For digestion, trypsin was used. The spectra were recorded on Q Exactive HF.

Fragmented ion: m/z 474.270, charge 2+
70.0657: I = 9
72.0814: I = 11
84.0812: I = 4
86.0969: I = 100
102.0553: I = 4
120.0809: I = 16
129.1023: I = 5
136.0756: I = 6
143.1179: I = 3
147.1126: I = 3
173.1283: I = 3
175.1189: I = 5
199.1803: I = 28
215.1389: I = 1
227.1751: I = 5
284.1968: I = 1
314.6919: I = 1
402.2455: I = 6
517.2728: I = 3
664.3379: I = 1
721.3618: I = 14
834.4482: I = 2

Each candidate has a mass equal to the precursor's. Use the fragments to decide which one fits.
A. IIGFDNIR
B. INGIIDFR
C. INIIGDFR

A, namely IIGFDNIR. The b and y ion matches total 8 for A, 2 for B and 2 for C.

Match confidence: high, 99%
Fragment ions:
86.0969 imm. L/I
120.0809 imm. F
175.1189 y1
199.1803 a2
227.1751 b2
284.1968 b3
402.2455 y3
517.2728 y4
664.3379 y5
721.3618 y6
834.4482 y7